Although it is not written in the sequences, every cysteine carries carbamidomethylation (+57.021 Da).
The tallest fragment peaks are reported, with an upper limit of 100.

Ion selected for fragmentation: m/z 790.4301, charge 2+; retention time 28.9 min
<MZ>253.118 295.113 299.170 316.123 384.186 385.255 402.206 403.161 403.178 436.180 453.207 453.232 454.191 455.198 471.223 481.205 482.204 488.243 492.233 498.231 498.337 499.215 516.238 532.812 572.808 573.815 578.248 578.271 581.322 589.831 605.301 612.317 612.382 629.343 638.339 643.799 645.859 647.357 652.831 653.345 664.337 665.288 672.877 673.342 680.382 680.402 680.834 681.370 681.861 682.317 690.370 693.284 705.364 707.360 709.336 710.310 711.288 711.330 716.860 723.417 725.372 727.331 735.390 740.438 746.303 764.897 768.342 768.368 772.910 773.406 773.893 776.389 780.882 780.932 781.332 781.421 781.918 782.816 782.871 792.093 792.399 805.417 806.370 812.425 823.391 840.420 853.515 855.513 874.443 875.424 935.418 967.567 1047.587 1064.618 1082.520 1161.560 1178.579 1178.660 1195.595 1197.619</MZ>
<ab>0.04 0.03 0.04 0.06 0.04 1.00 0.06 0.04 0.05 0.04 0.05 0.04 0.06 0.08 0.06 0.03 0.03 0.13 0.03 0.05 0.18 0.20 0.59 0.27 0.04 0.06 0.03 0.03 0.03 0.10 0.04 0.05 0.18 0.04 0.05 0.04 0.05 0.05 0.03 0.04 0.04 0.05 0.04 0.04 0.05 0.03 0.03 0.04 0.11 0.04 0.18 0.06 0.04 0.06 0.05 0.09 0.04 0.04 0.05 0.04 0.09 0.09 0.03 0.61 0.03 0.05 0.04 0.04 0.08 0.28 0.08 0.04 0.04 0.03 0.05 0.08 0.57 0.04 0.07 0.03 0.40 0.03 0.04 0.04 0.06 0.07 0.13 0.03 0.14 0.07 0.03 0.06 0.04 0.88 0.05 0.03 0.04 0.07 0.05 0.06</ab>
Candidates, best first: {"LSSNNPNLQNIPIR": "99%"}
Elemental formula: C67H114N22O22; Theoretical neutral mass: 1578.8478 Da; Precursor mass error: -1.4 ppm; Backbone bonds with an ion: 9 of 13; Measured neutral mass: 1578.846 Da; Order taken from the database: L1-S2, S3-N4, P12-R14
Ion assignments: 385.255 y3, 498.337 y4, 612.382 y5, 740.438 y6, 853.515 y7, 967.567 y8, 1064.618 y9, 532.812 y9 2+, 1178.660 y10, 589.831 y10 2+, 690.370 y12 2+, 516.238 b5, 727.331 b7, 840.420 b8, 1082.520 b10, 1195.595 b11, 723.417 y6-NH3, 1047.587 y9-NH3, 581.322 y10-NH3 2+, 638.339 y11-NH3 2+, 681.370 y12-H2O 2+, 681.861 y12-NH3 2+, 725.372 y13-NH3 2+, 384.186 b4-H2O, 498.231 b5-H2O, 499.215 b5-NH3, 709.336 b7-H2O, 710.310 b7-NH3, 823.391 b8-NH3, 1178.579 b11-NH3, 488.243 a5, 812.425 a8, 781.421 prec-H2O 2+, 781.918 prec-NH3 2+, 316.123 SNN internal

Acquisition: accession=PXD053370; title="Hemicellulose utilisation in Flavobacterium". The biological source of the sample is Flavobacterium sp. F52. Proteins were proteolysed with trypsin. Note that the instrument was Orbitrap Fusion.